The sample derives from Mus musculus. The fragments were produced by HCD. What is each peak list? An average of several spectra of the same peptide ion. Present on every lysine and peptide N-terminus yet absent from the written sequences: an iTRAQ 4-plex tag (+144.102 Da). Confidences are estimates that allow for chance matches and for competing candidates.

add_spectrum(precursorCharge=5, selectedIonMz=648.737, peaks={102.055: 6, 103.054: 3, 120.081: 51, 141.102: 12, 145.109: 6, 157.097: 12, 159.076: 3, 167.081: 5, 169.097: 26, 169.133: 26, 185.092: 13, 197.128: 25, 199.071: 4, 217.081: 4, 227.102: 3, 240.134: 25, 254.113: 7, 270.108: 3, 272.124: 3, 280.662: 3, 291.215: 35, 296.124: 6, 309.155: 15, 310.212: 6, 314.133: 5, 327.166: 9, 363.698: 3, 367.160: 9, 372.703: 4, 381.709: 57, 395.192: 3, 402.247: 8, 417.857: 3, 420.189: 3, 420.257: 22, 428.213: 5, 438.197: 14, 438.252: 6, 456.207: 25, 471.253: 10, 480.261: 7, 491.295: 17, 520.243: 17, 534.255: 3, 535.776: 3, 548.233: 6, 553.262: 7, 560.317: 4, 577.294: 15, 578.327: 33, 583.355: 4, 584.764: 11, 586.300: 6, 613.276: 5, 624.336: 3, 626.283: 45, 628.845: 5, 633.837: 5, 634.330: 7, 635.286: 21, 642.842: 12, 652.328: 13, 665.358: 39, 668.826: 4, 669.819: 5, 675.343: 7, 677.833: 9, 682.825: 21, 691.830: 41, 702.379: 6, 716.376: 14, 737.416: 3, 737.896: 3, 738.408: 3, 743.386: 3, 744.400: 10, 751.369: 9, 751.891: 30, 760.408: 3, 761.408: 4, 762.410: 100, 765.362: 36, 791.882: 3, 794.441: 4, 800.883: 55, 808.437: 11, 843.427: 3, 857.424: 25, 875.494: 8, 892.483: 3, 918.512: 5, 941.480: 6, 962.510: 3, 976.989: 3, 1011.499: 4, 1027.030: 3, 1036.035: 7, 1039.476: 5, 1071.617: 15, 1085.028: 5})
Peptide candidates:
- RRGSGS(ph)VDETLFALPAASEPVIPSSAEK	favoured
- RRGS(ph)GSVDETLFALPAASEPVIPSSAEK	outside chance
The doubt is over which residue is modified.
Organism: Mus musculus
Fragment annotation (best match): 102.055 -> immonium E, 120.081 -> immonium F, 141.102 -> PA-CO internal, 145.109 -> intact tag, 157.097 -> PS-CO internal, 159.076 -> AS internal, 167.081 -> PS-H2O internal, 169.097 -> PA internal, 169.133 -> PV-CO internal, 185.092 -> PS internal, 197.128 -> PV internal, 199.071 -> SE-H2O internal, 217.081 -> SE internal, 227.102 -> EP internal, 240.134 -> PAA internal, 254.113 -> PSS-H2O internal, 272.124 -> PSS internal, 280.662 -> y4-H2O^2, 291.215 -> y1, 296.124 -> SEP-H2O internal, 310.212 -> PVI internal, 314.133 -> SEP internal, 327.166 -> PAAS internal, 372.703 -> y6-H2O^2, 381.709 -> y6^2, 402.247 -> y2-H2O, 420.257 -> y2, 438.252 -> y7^2, 456.207 -> PAASE internal, 471.253 -> b8-H3PO4^2, 491.295 -> y3, 520.243 -> b8^2, 534.255 -> b13^3, 535.776 -> b9-H3PO4^2, 553.262 -> PAASEP internal, 560.317 -> y4-H2O, 578.327 -> y4, 583.355 -> b4-H2O, 584.764 -> b9^2, 586.300 -> b10-H3PO4^2, 626.283 -> b10-H2O^2, 635.286 -> b10^2, 642.842 -> b11-H3PO4^2, 665.358 -> y5, 682.825 -> b11-H2O^2, 691.830 -> b11^2, 716.376 -> b12-H3PO4^2, 744.400 -> y6-H2O, 751.891 -> b13-H3PO4^2, 762.410 -> y6, 765.362 -> b12^2, 791.882 -> b13-H2O^2, 800.883 -> b13^2, 808.437 -> b14-H3PO4^2, 857.424 -> b14^2, 875.494 -> y7, 892.483 -> b16-H3PO4^2, 976.989 -> b17^2, 1011.499 -> b18-H2O^2, 1036.035 -> b19-H3PO4^2, 1039.476 -> b8, 1071.617 -> y9, 1085.028 -> b19^2